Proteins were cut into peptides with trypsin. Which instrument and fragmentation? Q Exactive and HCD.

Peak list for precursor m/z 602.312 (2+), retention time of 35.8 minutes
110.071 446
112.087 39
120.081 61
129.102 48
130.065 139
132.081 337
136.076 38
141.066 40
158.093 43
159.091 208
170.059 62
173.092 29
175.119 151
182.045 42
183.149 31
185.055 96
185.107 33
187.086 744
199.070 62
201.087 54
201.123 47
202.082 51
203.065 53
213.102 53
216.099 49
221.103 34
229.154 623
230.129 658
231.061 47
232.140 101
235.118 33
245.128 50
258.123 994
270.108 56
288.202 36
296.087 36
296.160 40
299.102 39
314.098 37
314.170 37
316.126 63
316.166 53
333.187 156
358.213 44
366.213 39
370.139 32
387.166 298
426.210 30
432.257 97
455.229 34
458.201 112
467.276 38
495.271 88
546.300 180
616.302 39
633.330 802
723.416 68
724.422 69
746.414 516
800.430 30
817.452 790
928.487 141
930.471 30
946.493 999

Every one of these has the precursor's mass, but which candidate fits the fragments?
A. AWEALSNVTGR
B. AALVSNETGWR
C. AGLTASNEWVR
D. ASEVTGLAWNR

Option A.

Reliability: 99%
Fragment ions: 946.493: y9, 258.123: b2, 633.330: y6, 817.452: y8, 230.129: a2, 746.414: y7, 387.166: b3, 159.091: Imm-W, 546.300: y5, 333.187: y3, 175.119: y1, 928.487: y9-H2O, 458.201: b4, 232.140: y2, 432.257: y4, 316.126: internal WE, 201.087: internal EA, 202.082: internal SN, 201.123: internal LS, 158.093: y1-NH3, 296.160: internal EAL-H2O, 616.302: y6-NH3, 112.087: Imm-R-NH3, 314.170: internal EAL, 800.430: y8-NH3, 173.092: internal EA-CO